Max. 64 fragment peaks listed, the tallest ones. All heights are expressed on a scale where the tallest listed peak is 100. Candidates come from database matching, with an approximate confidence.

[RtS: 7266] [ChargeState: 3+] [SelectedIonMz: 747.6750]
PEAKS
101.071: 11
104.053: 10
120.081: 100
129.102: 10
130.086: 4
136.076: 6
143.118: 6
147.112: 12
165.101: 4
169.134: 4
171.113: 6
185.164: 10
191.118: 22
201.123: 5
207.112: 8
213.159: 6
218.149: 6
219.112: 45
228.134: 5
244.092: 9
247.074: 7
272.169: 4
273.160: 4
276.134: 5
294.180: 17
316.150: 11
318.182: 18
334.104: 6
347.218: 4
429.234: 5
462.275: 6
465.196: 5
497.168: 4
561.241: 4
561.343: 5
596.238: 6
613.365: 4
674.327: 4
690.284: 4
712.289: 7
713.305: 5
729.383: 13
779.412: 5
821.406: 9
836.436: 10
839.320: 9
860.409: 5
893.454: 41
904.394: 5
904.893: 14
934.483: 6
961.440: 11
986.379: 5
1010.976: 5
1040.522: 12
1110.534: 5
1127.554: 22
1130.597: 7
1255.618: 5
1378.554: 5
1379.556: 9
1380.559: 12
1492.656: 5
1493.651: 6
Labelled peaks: y1 147.112 | y2 218.149 | y4 462.275 | y5 561.343 | y7 779.412 | y8 836.436 | y9 893.454 | y10 1040.522 | y11 1127.554 | y12 1255.618 | b2 247.074 | b3 334.104 | b4 497.168 | b5 596.238 | b7 839.320 | b8 986.379 | y1-H2O 129.102 | y1-NH3 130.086 | y2-NH3 201.123 | y11-NH3 1110.534 | int(DQ) 244.092 | int(QF) 276.134 | int(DSYV) 465.196 | Imm-Q 101.071 | Imm-M 104.053 | Imm-F 120.081 | Imm-Y 136.076
Best match: MDSYVDQFQSFGGSMVMLAK (very high)
PTMs: none
Precursor error: +3.6 ppm
Share of listed intensity explained: 51%
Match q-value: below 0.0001
Neutral mass: 2240.003 Da

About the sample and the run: Digestion of the proteins employed trypsin. The instrument was Orbitrap Exploris 480, and the fragmentation method was HCD.